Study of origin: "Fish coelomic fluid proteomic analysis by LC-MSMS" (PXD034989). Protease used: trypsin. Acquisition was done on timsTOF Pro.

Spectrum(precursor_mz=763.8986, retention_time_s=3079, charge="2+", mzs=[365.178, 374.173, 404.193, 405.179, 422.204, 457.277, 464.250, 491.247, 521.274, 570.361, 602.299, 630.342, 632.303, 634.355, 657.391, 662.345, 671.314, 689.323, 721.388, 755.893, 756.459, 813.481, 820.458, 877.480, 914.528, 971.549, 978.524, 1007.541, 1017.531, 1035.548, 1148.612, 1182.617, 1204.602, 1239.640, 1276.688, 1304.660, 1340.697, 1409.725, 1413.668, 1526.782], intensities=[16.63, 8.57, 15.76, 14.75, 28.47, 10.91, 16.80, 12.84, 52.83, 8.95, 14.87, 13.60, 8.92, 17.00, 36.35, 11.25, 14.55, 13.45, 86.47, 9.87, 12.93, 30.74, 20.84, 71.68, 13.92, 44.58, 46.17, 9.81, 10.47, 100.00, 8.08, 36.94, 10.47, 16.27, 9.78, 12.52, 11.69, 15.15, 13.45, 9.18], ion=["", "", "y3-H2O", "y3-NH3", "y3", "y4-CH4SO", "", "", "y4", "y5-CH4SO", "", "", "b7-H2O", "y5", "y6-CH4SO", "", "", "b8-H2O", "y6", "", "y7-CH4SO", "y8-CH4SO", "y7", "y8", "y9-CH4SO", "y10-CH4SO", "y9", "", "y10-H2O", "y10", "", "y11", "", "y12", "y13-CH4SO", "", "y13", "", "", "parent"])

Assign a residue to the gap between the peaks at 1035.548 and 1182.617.
Peak-to-peak difference 147.069; matches phenylalanine (F), residue mass 147.068.

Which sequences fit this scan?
{"VSTGFGTGVSIVQM(+15.99)K": 0.99}

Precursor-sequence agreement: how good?
The m/z calculates to 763.8978, so the error is +1.1 ppm.